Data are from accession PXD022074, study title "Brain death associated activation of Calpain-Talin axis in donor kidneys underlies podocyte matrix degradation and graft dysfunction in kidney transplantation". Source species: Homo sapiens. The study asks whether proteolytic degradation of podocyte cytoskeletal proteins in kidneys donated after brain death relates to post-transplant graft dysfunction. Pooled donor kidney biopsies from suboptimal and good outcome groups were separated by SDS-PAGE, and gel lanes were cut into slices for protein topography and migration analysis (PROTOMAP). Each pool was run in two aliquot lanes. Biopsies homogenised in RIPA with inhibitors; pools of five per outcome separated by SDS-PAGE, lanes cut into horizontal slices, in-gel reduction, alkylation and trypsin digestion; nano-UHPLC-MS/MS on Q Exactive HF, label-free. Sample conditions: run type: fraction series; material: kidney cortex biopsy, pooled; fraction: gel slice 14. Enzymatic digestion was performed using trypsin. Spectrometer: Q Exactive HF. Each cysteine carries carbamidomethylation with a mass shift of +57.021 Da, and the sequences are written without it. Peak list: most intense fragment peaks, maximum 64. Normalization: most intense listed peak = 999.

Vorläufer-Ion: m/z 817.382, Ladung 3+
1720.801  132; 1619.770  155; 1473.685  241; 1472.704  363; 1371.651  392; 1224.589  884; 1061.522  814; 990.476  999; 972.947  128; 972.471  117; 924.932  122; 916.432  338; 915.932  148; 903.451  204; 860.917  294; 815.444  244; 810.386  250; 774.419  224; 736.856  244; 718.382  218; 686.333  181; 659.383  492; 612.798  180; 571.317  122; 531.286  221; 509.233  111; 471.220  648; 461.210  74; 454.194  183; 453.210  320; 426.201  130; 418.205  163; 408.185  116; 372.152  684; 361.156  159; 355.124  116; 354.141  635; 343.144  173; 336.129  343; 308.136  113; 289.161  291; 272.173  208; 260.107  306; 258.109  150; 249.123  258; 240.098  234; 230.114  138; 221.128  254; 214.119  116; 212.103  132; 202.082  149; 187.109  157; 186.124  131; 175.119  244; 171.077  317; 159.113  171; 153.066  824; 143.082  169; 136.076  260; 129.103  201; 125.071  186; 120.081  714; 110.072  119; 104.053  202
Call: (ac)-AGSNVMQTFTFYASEDKLENR [85%]
PTMs: acetylation on the N-terminus; Chemical formula: C106H160N28O37S; Calculated mass: 2449.1220 Da; Intensity explained: 83%; Bonds covered: 19 of 20; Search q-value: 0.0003; Protein's organism: Homo sapiens; Precursor neutral mass: 2449.124 Da; Residues the ladder does not order: A1-G2
Peak annotations: 104.053 imm. M, 120.081 imm. F, 136.076 imm. Y, 143.082 a2, 153.066 b2-H2O, 171.077 b2, 175.119 y1, 186.124 internal NV-CO, 202.082 internal SN, 214.119 internal NV, 221.128 internal TF-CO, 230.114 a3, 240.098 b3-H2O, 249.123 internal TF, 258.109 b3, 260.107 internal MQ, 289.161 y2, 343.144 internal MQT-H2O, 354.141 b4-H2O, 355.124 b4-NH3, 361.156 internal MQT, 372.152 b4, 418.205 y3, 453.210 b5-H2O, 454.194 b5-NH3, 471.220 b5, 531.286 y4, 612.798 y10++, 659.383 y5, 686.333 y11++, 736.856 y12++, 774.419 y6, 810.386 y13++, 860.917 y14++, 903.451 y7, 915.932 y15-H2O++, 916.432 y15-NH3++, 924.932 y15++, 972.471 y8-H2O, 990.476 y8, 1061.522 y9, 1224.589 y10, 1371.651 y11, 1472.704 y12, 1619.770 y13, 1720.801 y14